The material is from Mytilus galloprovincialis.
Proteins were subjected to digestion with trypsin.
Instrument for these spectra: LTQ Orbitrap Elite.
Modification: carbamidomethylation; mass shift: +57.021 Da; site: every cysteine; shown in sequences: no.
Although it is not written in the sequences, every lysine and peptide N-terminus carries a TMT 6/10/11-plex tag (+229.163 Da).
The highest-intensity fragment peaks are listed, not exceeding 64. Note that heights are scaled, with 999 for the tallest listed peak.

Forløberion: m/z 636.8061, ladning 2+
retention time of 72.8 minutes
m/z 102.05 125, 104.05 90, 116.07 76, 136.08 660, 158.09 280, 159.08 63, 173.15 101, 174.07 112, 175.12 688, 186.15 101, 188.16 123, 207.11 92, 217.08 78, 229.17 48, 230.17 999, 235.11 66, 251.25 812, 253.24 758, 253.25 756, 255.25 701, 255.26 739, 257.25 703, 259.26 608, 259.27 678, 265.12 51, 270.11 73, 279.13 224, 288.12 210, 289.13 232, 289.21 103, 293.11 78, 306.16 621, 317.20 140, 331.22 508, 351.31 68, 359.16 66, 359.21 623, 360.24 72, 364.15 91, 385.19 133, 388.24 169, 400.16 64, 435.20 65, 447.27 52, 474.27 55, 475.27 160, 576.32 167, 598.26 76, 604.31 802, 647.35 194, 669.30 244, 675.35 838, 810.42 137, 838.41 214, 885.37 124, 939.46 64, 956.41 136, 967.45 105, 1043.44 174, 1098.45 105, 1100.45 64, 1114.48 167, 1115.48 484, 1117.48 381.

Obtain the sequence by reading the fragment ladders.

The precursor is at m/z 636.8061, its charge is 2+, and its neutral mass is 1271.598 Da.

The y ladder begins at 19.018 (water plus a proton) and is read from the C-terminus:
y1 175.12: +156.10 = R
y2 306.16: +131.04 = M
y3 435.20: +129.04 = E
y4 598.26: +163.06 = Y
y5 669.30: +71.04 = A
y7 885.37: +216.07 = a gap (could be D + T, or E + S, in either order)
y8 956.41: +71.04 = A
The gap from the last y ion to the whole peptide (MH+) is 316.19, which corresponds to S with the terminal +229.16

b-ion ladder, read starting at the N-terminus, from a single proton (1.007):
b1 317.20: +316.19 = S with the terminal +229.16
b2 388.24: +71.04 = A
b3 475.27: +87.03 = S
b4 604.31: +129.04 = E
b5 675.35: +71.04 = A
b6 838.41: +163.06 = Y
b7 967.45: +129.04 = E
MH+ - H2O - last b ion: 287.14 = a gap (could be M + R, or T + W, in either order)

The matching sequence is SASEAYEMR, which has a calculated mass of 1271.602 Da.

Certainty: confident
Fragment assignments: 175.12 = y1+ | 306.16 = y2+ | 435.20 = y3+ | 598.26 = y4+ | 669.30 = y5+ | 885.37 = y7+ | 956.41 = y8+ | 317.20 = b1+ | 388.24 = b2+ | 475.27 = b3+ | 604.31 = b4+ | 675.35 = b5+ | 838.41 = b6+ | 967.45 = b7+ | 158.09 = y1-NH3+ | 289.13 = y2-NH3+ | 289.21 = a1+ | 360.24 = a2+ | 447.27 = a3+ | 576.32 = a4+ | 647.35 = a5+ | 810.42 = a6+ | 939.46 = a7+ | 270.11 = int(ASE-H2O) | 288.12 = int(ASE) | 359.16 = int(ASEA) | 364.15 = int(EAY) | 102.05 = Imm-E | 104.05 = Imm-M | 136.08 = Imm-Y | 230.17 = tag ion